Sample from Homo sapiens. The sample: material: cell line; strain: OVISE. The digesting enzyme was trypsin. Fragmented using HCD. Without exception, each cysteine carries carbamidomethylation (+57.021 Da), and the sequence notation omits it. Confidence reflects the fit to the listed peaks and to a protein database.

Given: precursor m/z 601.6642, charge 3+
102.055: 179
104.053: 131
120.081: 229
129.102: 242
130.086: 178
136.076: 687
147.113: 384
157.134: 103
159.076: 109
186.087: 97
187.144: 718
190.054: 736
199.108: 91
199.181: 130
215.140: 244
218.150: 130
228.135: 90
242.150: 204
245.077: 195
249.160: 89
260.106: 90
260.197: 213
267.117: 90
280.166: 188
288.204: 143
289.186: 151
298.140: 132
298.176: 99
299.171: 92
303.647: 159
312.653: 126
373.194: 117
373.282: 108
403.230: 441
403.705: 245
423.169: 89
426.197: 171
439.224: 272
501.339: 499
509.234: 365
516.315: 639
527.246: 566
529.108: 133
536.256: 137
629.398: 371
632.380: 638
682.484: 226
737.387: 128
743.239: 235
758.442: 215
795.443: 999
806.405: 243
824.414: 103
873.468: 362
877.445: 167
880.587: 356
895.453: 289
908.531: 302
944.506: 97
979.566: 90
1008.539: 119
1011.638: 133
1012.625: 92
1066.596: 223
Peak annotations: {"y1 +K": 147.113, "y2 +I": 260.197, "y3 +L": 373.282, "y3++": 187.144, "y5 +GA": 501.339, "y6 +M": 632.380, "y7 +Y": 795.443, "y8 +L": 908.531, "y9 +A": 979.566, "y10 +S": 1066.596, "b3 +PAE": 298.140, "b4 +Q": 426.197, "b5 +T": 527.246, "b7 +PL": 737.387, "b8 +S": 824.414, "b9 +A": 895.453, "b10 +L": 1008.539, "y1-H2O": 129.102, "y1-NH3": 130.086, "b5-H2O": 509.234, "b8-H2O": 806.405, "b9-H2O": 877.445, "internal-SA": 159.076, "internal-TP": 199.108, "internal-GAL": 242.150, "internal-MGA": 260.106, "internal-PLS-H2O": 280.166, "internal-PLS": 298.176, "internal-MGAL": 373.194, "internal-YMGA": 423.169, "imm E": 102.055, "imm M": 104.053, "imm Y": 136.076}
Ranking:
  PAEQTPLSALYMGALIK (99%)
Matched intensity: 57%
Protein's organism: Homo sapiens
Precursor neutral mass: 1801.971 Da